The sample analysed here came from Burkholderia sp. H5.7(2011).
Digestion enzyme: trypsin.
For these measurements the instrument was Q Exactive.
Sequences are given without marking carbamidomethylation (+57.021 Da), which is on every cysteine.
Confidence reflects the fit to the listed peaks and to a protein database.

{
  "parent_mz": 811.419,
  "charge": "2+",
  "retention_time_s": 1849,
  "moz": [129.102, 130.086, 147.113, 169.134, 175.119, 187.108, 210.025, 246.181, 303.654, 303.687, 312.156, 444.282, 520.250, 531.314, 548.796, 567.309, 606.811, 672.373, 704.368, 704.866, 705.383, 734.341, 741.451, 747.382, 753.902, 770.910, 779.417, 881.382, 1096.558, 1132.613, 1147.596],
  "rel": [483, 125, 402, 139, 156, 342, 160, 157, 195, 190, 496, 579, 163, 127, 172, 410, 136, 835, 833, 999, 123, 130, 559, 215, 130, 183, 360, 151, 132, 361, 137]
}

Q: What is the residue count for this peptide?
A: 15 residues long.

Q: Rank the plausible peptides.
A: DVPVDHAM[+15.9949]PISPTVK, 0.99

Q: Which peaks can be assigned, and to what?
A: y1-H2O = 129.102 | y1-NH3 = 130.086 | y1 = 147.113 | a2 = 187.108 | y2 = 246.181 | b3 = 312.156 | y4 = 444.282 | internal-PVDHA = 520.250 | y5 = 531.314 | y10++ = 548.796 | y13-CH4SO++ = 672.373 | y13++ = 704.368 | y13++ isotope = 704.866 | b7 = 734.341 | y7 = 741.451 | y14++ = 753.902 | precursor-CH4SO++ = 779.417 | b8 = 881.382

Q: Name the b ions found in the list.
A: b3, b7 and b8.

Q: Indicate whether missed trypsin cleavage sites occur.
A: Missed cleavages: none.